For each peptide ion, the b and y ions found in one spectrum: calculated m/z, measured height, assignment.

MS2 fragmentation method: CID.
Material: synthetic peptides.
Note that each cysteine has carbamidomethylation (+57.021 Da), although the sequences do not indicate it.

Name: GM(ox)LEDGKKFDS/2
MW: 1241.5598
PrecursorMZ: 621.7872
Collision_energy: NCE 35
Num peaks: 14
205.064 10 b2
318.148 6 b3
447.191 3 b4
496.240 16 y4
511.752 16 b9^2
519.759 32 y9^2
562.218 16 b5
569.266 100 b10^2
593.276 3 y10^2
681.357 32 y6
796.384 19 y7
875.429 10 b8
925.426 13 y8
1038.510 13 y9

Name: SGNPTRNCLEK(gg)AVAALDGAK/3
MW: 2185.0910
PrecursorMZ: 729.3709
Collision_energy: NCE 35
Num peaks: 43
259.104 3 b3
275.171 14 y3
287.663 2 y6^2
307.156 1 b6^2
356.156 5 b4
364.178 1 b7^2
372.716 10 y8^2
390.198 14 y4
408.235 4 y9^2
444.193 4 b8^2
457.204 3 b5
500.735 12 b9^2
503.282 18 y5
529.304 26 y10^2
565.256 10 b10^2
574.320 41 y6
593.825 9 y11^2
613.305 26 b6
645.357 100 y7
650.367 23 y12^2
686.325 68 b11^2
721.844 12 b12^2
730.382 1 y13^2
744.425 72 y8
771.378 39 b13^2
787.404 12 y14^2
806.897 41 b14^2
815.462 84 y9
842.415 19 b15^2
865.454 12 y15^2
887.379 14 b8
898.957 13 b16^2
956.471 30 b17^2
964.505 40 y17^2
1000.463 27 b9
1020.500 15 b19^2
1021.526 8 y18^2
1050.037 5 y19^2
1057.600 18 y10
1129.505 36 b10
1186.643 10 y11
1299.727 1 y12
1371.643 3 b11

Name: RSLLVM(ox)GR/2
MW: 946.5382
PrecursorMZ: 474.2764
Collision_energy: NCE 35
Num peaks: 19
175.119 35 y1
232.140 18 y2
235.658 3 b4^2
244.140 11 b2
285.192 1 b5^2
296.168 3 y5^2
352.710 2 y6^2
357.224 17 b3
358.710 10 b6^2
379.176 9 y3
387.221 6 b7^2
396.226 7 y7^2
478.244 6 y4
569.377 100 b5
591.328 15 y5
704.412 15 y6
716.412 42 b6
773.434 28 b7
791.444 70 y7

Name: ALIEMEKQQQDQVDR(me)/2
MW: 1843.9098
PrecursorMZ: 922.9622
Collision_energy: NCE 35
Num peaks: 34
298.213 3 b3
304.162 6 y2
403.230 8 y3
427.255 10 b4
515.749 2 y8^2
531.289 78 y4
558.296 12 b5
579.797 7 y9^2
644.318 9 y10^2
646.315 34 y5
657.822 1 b11^2
687.338 23 b6
709.838 47 y11^2
721.851 1 b12^2
771.385 1 b13^2
774.374 76 y6
815.433 11 b7
828.898 2 b14^2
830.902 46 y13^2
887.444 15 y14^2
902.433 63 y7
943.492 33 b8
1030.491 100 y8
1071.550 23 b9
1158.586 74 y9
1199.609 15 b10
1287.629 48 y10
1314.636 67 b11
1418.669 23 y11
1442.694 4 b12
1541.763 8 b13
1547.712 9 y12
1656.790 42 b14
1660.796 1 y13

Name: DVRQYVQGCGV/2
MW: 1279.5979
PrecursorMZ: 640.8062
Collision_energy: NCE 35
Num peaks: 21
215.103 1 b2
335.138 8 y3
371.204 12 b3
392.160 31 y4
445.230 5 b7^2
473.741 2 b8^2
499.262 9 b4
520.218 66 y5
533.759 7 y9^2
553.756 71 b9^2
582.267 35 b10^2
583.293 26 y10^2
619.287 26 y6
662.326 25 b5
761.394 100 b6
782.350 7 y7
889.453 89 b7
910.409 12 y8
946.474 12 b8
1066.510 4 y9
1106.505 9 b9

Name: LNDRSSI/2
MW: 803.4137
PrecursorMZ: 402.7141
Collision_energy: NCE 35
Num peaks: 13
132.102 18 y1
219.134 8 y2
228.134 35 b2
306.166 50 y3
337.167 7 b6^2
343.161 10 b3
346.172 4 y6^2
462.267 14 y4
499.262 6 b4
577.294 100 y5
586.294 9 b5
673.326 51 b6
691.337 53 y6

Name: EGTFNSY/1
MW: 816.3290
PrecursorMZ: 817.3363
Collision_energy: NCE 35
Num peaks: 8
288.119 9 b3
383.156 43 y3
435.187 17 b4
530.225 26 y4
549.230 70 b5
631.272 17 y5
636.262 100 b6
688.294 9 y6

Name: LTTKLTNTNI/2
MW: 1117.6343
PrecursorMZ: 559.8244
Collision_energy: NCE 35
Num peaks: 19
215.139 25 b2
246.145 25 y2
316.187 6 b3
329.710 28 b6^2
347.193 25 y3
437.256 6 b8^2
444.282 38 b4
452.759 9 y8^2
461.235 31 y4
494.277 100 b9^2
503.282 53 y9^2
658.413 50 b6
675.367 19 y6
772.456 44 b7
803.462 22 y7
873.504 50 b8
904.510 81 y8
987.547 16 b9
1005.557 12 y9

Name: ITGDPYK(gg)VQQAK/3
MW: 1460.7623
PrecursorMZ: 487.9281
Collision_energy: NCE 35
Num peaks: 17
215.139 12 b2
218.150 1 y2
287.171 1 y5^2
346.208 2 y3
387.187 21 b4
408.240 5 y6^2
445.224 5 b7^2
474.267 7 y4
538.298 100 y8^2
573.336 14 y5
595.812 3 y9^2
622.817 1 b10^2
624.323 96 y10^2
647.304 5 b6
658.336 1 b11^2
674.846 73 y11^2
815.473 1 y6